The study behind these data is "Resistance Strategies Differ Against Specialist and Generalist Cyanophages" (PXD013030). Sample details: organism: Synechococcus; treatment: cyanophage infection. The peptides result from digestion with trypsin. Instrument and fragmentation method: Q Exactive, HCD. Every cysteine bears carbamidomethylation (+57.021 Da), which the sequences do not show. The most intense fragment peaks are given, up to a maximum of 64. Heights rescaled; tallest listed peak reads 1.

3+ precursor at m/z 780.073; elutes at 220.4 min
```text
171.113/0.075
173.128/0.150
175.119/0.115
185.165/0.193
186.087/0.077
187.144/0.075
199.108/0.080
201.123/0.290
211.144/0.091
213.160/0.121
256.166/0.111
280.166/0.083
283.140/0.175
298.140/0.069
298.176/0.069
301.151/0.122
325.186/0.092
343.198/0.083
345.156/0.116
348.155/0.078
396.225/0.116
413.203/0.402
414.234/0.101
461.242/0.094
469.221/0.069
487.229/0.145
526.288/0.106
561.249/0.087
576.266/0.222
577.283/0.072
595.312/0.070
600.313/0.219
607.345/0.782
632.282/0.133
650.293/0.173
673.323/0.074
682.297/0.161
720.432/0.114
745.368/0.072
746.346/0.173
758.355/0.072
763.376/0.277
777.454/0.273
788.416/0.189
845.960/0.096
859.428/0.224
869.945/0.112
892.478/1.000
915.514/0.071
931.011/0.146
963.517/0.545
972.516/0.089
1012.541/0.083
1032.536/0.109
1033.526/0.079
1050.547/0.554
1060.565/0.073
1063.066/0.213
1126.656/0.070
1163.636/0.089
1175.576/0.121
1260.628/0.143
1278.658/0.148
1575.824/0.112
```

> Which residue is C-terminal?
It is lysine (K).

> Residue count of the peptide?
It has 22 residues.

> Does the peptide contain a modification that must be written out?
Yes, modified as follows: deamidation on N15.

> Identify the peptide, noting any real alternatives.
1) AAISAWYPTVDLSAN(deam)GLPSYLK (confidence 99%)

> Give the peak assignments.
ion	m/z
int. GL	171.113
int. IS-CO	173.128
int. PT	199.108
int. IS	201.123
int. LP	211.144
b3+	256.166
int. PTV-H2O	280.166
int. PTV	298.176
b4-H2O+	325.186
b4+	343.198
int. SAW	345.156
int. PSY	348.155
b5-H2O+	396.225
int. PTVD	413.203
b5+	414.234
int. YPTV	461.242
int. PTVDL	526.288
b6+	600.313
y5+	607.345
y6+	720.432
b7-H2O+	745.368
b7+	763.376
y7+	777.454
y15++	788.416
y16++	869.945
y8+	892.478
y9+	963.517
y10-H2O+	1032.536
y10-NH3+	1033.526
y10+	1050.547
y11+	1163.636
b11+	1175.576
y12+	1278.658
y15+	1575.824

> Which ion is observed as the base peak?
Ion: y8+. m/z: 892.478. Corresponds to the last 8 residues (NGLPSYLK), charge 1+.

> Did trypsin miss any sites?
No missed sites.

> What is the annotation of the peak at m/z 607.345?
At m/z 607.345 the ion is y5+, which denotes the last 5 residues (PSYLK), charge 1+.